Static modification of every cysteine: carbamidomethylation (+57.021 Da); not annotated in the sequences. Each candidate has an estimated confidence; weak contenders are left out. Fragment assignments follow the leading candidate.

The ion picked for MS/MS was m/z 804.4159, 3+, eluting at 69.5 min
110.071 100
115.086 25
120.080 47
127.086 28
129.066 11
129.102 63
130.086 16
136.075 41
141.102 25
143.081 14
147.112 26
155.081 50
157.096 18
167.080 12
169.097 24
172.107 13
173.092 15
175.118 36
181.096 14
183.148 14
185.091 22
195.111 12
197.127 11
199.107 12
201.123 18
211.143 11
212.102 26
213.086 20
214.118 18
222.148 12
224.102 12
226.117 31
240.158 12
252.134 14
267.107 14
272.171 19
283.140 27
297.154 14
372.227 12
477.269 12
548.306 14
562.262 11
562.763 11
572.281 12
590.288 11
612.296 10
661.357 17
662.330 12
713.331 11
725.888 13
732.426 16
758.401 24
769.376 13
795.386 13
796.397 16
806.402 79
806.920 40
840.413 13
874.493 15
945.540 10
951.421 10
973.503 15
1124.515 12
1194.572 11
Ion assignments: 110.071 imm(H), 129.102 y1-H2O, 130.086 y1-NH3, 147.112 y1, 211.143 b2-NH3, 214.118 internal-AAA, 372.227 y4-H2O, 477.269 y5, 548.306 y6, 562.763 b10^2, 612.296 b11^2, 732.426 y8, 769.376 b15^2, 796.397 b16-NH3^2, 806.402 b7-NH3, 840.413 b17^2, 874.493 y10, 945.540 y11, 1124.515 b10
Hits:
1. KVEHEISEGN[+0.9840]VATAAAAALASAATK	likely

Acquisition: This sample is of Homo sapiens origin. Structural study of the recombinant 13-subunit human PBAF chromatin remodeling complex bound to an in vitro acetylated nucleosome in the ADP-BeF3 state. Cross-linking mass spectrometry of the PBAF-nucleosome complex supported cryo-EM model building; the three runs are repeat injections of one cross-linked sample. PBAF (expressed in Expi293F cells) mixed 1:1 with acetylated nucleosome plus ADP-BeF3, cross-linked with DSS, acetone precipitated, reduced, alkylated, trypsin digested, C18 desalted; EASY-nLC, Q Exactive DDA, pLink2 analysis. Proteolysis: trypsin. Run on Q Exactive, fragmented with HCD.